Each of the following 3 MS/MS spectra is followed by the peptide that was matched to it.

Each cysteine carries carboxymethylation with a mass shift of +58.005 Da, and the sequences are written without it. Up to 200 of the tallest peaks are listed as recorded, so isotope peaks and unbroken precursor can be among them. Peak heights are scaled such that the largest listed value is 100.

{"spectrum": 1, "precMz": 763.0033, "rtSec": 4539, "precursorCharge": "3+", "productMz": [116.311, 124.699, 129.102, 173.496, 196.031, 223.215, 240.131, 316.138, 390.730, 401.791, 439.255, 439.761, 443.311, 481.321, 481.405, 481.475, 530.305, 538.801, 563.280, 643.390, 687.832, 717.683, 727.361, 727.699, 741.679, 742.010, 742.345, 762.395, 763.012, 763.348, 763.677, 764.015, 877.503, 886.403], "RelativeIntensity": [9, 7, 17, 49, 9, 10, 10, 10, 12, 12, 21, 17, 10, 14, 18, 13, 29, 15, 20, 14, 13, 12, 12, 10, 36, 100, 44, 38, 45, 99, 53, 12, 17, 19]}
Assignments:
ion	m/z
y5	530.305
y6	643.390
y7(2+)	390.730
y8	877.503
y8(2+)	439.255
y10(2+)	563.280
y16(2+)	886.403
y8(2+) isotope	439.761
Matches:
1) [Gln->pyro-Glu]-QM[Oxidation]EKDETVSDCSPHIANIGR | 90%
Chemical formula: C92H147N27O37S2 | Bonds covered: 6 of 19

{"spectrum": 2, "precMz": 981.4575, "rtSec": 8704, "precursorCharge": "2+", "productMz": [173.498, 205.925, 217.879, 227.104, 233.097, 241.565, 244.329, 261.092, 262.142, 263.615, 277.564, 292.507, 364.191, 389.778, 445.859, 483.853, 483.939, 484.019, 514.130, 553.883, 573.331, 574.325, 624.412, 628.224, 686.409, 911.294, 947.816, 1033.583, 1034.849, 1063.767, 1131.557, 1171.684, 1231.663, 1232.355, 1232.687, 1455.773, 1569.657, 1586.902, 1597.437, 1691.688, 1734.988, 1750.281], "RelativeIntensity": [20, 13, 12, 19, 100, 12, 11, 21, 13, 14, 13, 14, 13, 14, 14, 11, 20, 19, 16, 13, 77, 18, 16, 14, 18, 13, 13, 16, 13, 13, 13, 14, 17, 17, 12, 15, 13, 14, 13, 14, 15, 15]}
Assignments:
ion	m/z
y2	262.142
y5	573.331
y6	686.409
y11	1231.663
b2	261.092
a2	233.097
Matches:
1) CVEDPETGLCLLPLTDK | 90%
Chemical formula: C83H136N18O32S2 | Bonds covered: 5 of 16

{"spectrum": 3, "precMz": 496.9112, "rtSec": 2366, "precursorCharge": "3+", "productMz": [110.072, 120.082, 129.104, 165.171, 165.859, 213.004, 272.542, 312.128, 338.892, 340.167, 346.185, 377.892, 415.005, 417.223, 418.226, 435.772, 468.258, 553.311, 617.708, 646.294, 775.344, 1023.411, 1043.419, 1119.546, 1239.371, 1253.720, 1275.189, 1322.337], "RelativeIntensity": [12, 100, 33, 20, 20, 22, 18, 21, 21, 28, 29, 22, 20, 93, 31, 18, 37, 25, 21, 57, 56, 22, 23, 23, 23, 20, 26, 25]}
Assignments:
ion	m/z
y3	346.185
y4	417.223
y7	646.294
y8	775.344
b4	468.258
immonium H	110.072
immonium F	120.082
y4 isotope	418.226
Matches:
1) KTTHFVEGGDAGNR | 90%
Chemical formula: C62H97N21O22 | Bonds covered: 5 of 13

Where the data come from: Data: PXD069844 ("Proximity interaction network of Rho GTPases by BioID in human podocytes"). The sample was taken from Homo sapiens. The protein sample was treated with trypsin for digestion. Run on Orbitrap Fusion.